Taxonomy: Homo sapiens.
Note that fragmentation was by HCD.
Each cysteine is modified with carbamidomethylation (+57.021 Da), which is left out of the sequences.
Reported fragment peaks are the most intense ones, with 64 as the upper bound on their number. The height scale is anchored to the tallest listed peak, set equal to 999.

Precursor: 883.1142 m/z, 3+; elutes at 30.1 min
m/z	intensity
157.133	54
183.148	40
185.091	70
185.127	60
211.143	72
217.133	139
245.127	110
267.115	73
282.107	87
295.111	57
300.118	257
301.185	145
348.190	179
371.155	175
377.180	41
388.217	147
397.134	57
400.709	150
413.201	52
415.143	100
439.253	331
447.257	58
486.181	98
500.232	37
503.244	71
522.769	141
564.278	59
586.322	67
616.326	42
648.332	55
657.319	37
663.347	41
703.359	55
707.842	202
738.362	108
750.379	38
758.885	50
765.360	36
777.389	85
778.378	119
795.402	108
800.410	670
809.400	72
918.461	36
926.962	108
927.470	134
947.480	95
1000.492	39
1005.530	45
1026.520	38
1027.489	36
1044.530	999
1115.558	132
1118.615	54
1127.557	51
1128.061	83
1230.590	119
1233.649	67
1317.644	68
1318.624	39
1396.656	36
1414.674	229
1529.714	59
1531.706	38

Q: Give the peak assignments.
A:
ion	m/z
y3	301.185
y4	388.217
y5	503.244
y6	616.326
y7	703.359
y8	800.410
y8^2	400.709
y9	947.480
y10	1044.530
y10^2	522.769
y11	1115.558
y12	1230.590
y14	1414.674
y14^2	707.842
y15	1529.714
y15^2	765.360
y18^2	926.962
y19^2	1000.492
b2	185.127
b3	348.190
b4	447.257
b6	648.332
b7	795.402
b9	1005.530
b10	1118.615
b11	1233.649
y10-H2O	1026.520
y14-H2O	1396.656
y18-NH3^2	918.461
b7-H2O	777.389
b7-NH3	778.378
a2	157.133
internal PL-CO	183.148
internal PS	185.091
internal PL	211.143
internal FP-CO	217.133
internal FP	245.127
internal DPS-H2O	282.107
internal DPS	300.118
internal PSDA	371.155
internal YVN	377.180
internal LDPS	413.201
internal DPSD	415.143
internal PLLD	439.253
internal PSLDS	500.232
internal PFPSLD	657.319
y18^2+i	927.470

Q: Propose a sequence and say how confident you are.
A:
  ALYVNSFPLLDPSDAPFPSLDSPGK, 99%

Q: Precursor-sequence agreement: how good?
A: The mass error is -0.4 ppm, as the calculated m/z is 883.1145.

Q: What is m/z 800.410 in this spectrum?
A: For m/z 800.410, the assignment is y8: the last 8 residues (PSLDSPGK), charge 1+.

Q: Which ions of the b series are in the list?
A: b2, b3, b4, b6, b7, b9, b10 and b11.